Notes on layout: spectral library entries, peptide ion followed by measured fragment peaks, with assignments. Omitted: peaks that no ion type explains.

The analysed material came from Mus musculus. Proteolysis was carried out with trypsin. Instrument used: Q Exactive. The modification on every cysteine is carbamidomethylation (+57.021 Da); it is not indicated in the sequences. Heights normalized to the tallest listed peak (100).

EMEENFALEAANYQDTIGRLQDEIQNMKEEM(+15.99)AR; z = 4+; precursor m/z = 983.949
157.134 27 int(AL-CO)
175.119 28 y1
185.128 31 int(AL)
233.095 65 a2
241.082 49 int(EE-H2O)
243.080 47 b2-H2O
243.133 32 int(LE)
259.092 53 int(EE)
261.090 48 b2
262.118 32 int(NF)
314.171 48 int(ALE)
333.155 34 int(NFA)
355.125 43 int(EEN-H2O)
372.122 45 b3-H2O
373.135 44 int(EEN)
390.134 35 b3
616.194 34 b5-NH3
651.270 42 y5
697.820 28 y11(2+)
762.274 81 b6-H2O
779.372 42 y6
900.092 26 y22(3+)
923.776 40 y23(3+)
947.454 67 y24(3+)
990.469 65 y25(3+)
1024.459 34 y8
1028.163 36 y26(3+)
1028.492 100 y26(3+) 13C
1051.834 32 y27(3+)
1052.173 87 y27(3+) 13C
1057.538 28 y18-CH4SO(2+)
1089.526 53 y18(2+)
1115.052 31 y19-CH4SO(2+)
1139.542 35 b20-H2O(2+)
1147.052 32 y19(2+)
1152.524 37 y9
1202.583 40 y20-NH3(2+)
1203.564 28 b21-H2O(2+)
1211.083 41 y20(2+)
1211.582 70 y20(2+) 13C
1292.618 28 y21(2+)
1349.640 40 y22(2+)
1353.157 31 y23-CH4SO(2+)
1385.156 41 y23(2+)
1420.664 30 y24(2+)
1421.173 71 y24(2+) 13C
Probability: 98%

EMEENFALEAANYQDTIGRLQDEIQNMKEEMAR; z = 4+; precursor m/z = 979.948
157.133 26 int(AL-CO)
175.119 27 y1
185.128 35 int(AL)
219.113 25 int(FA)
233.095 67 a2
241.082 48 int(EE-H2O)
243.080 49 b2-H2O
243.134 39 int(LE)
244.093 29 int(EN)
259.092 54 int(EE)
261.090 49 b2
262.118 31 int(NF)
314.170 46 int(ALE)
333.155 35 int(NFA)
355.125 49 int(EEN-H2O)
372.122 52 b3-H2O
373.134 45 int(EEN)
390.132 40 b3
506.239 33 y4
615.206 24 b5-H2O
616.195 32 b5-NH3
625.304 26 y10(2+)
635.282 35 y5
689.823 33 y11(2+)
762.275 100 b6-H2O
763.255 45 b6-NH3
780.279 24 b6
894.411 29 y7
918.437 59 y23(3+)
942.121 64 y24(3+)
974.470 56 y16(2+)
985.136 69 y25(3+)
1008.456 55 y8
1022.827 55 y26(3+)
1046.508 41 y27(3+)
1081.541 73 y18(2+)
1136.521 57 y9
1139.055 73 y19(2+)
1194.572 36 y20-NH3(2+)
1203.084 90 y20(2+)
1284.632 81 y21(2+)
1333.122 24 y22-NH3(2+)
1341.644 90 y22(2+)
1377.159 82 y23(2+)
1412.674 83 y24(2+)
1468.684 29 y25-NH3(2+)
1477.200 57 y25(2+)
1533.764 29 y26(2+)
Probability: 99%